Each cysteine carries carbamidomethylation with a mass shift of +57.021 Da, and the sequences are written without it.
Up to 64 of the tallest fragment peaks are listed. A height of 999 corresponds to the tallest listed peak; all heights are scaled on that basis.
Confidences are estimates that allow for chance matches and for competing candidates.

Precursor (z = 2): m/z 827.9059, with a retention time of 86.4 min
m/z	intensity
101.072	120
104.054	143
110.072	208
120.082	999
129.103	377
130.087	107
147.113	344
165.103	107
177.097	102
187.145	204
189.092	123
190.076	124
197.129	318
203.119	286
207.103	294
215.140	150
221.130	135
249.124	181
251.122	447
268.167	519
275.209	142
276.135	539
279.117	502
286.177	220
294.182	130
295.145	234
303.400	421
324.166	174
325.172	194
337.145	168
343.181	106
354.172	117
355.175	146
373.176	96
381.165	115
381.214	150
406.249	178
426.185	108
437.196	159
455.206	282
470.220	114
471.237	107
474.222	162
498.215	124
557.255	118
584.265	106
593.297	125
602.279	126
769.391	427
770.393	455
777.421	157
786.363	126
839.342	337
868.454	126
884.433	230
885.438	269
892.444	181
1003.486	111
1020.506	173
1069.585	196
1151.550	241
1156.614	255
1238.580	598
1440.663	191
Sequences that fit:
* LTAMSMQDEELMKK [0.90]
Formula: C68H119N17O24S3
Matched intensity: 31%
Cleavages seen: 10 of 13
Source protein: Mitochondrial import inner membrane translocase subunit Tim10 (Tim10, Q9W2D6)
Protein positions: 76-89
Species: Drosophila melanogaster
Peak identities: imm(Q) 101.072 | imm(M) 104.054 | y1-H2O 129.103 | y1-NH3 130.087 | y1 147.113 | a2 187.145 | b2-H2O 197.129 | b2 215.140 | b3-H2O 268.167 | y2 275.209 | b3 286.177 | y3 406.249 | y6 777.421 | y7 892.444 | y8-NH3 1003.486 | y8 1020.506 | y9 1151.550 | y10 1238.580 | y12 1440.663
Apparently also in the isolation window: MGTAHSSIVPYQSFK/2 at m/z 826.91, with y2 294.182 | y3 381.214 | b5 498.215 | y6 769.391 | b9 884.433

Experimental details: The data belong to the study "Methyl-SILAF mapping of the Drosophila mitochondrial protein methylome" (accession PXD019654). Taxonomy: Drosophila melanogaster. Protease used: trypsin. Fragmentation by HCD.